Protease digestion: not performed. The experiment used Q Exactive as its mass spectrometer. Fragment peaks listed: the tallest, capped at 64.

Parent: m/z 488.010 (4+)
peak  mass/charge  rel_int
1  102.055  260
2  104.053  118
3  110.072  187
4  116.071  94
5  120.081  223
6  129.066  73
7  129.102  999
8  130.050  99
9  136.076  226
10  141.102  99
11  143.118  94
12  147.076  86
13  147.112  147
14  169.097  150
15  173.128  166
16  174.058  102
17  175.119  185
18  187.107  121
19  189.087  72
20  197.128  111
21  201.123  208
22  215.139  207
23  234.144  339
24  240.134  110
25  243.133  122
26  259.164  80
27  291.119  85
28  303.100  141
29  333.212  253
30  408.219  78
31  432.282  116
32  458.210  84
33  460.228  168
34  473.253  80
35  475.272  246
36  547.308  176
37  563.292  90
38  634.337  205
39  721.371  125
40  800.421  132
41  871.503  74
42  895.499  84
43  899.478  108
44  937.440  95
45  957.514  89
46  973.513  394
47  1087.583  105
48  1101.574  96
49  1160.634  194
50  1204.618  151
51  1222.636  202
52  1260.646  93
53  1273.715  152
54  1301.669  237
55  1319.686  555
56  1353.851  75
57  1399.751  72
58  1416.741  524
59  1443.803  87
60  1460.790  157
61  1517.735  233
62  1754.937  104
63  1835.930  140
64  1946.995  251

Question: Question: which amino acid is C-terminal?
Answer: K (lysine).

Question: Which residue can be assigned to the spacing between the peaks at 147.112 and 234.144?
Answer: The residue mass of serine (S) is 87.032, which matches the gap of 87.032.

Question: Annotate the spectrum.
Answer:
ion	m/z
y1 +K	147.11
y2 +S	234.14
y3 +V	333.21
y4 +V	432.28
y5 +D	547.31
y6 +S	634.34
y7 +S	721.37
y9 +SE	937.44
y17	1835.93
b2 +IE	243.13
b7	800.42
b14	1517.74
y1-H2O	129.10
b8-H2O	895.50
a2	215.14
imm(E)	102.06

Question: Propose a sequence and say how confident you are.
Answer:
1. IETRDGKLVSESSDVVSK (prob. 99%)

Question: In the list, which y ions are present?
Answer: y1, y2, y3, y4, y5, y6, y7, y9 and y17.

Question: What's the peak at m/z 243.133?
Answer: m/z 243.133: b2, the first 2 residues (IE), charge 1+.